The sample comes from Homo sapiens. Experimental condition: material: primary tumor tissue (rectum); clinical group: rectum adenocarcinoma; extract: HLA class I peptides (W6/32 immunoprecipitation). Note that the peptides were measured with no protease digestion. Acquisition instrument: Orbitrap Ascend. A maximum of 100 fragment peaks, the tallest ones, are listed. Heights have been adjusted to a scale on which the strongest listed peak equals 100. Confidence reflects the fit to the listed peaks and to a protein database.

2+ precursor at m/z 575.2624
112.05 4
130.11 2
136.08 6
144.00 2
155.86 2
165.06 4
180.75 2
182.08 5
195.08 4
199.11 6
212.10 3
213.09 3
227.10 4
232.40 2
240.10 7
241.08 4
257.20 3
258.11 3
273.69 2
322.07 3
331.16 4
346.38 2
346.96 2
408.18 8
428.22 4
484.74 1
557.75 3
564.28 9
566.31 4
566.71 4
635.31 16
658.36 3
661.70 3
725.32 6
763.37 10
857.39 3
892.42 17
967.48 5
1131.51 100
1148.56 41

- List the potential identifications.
  QEEQARPEY
Chance of being right: 0.99

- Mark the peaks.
  - 182.08: y1
- 408.18: y3
- 564.28: y4
- 635.31: y5
- 763.37: y6
- 892.42: y7
- 258.11: b2
- 240.10: b2-H2O
- 241.08: b2-NH3
- 725.32: b6-NH3
- 136.08: imm. Y

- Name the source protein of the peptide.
  Anoctamin-6 (ANO6, Q4KMQ2), residues 414 to 422.

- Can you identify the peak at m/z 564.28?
  m/z 564.28, ion y4, the last 4 residues (RPEY), charge 1+.

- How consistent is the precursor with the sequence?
  Using the theoretical m/z of 575.2622, one obtains an error of +0.4 ppm.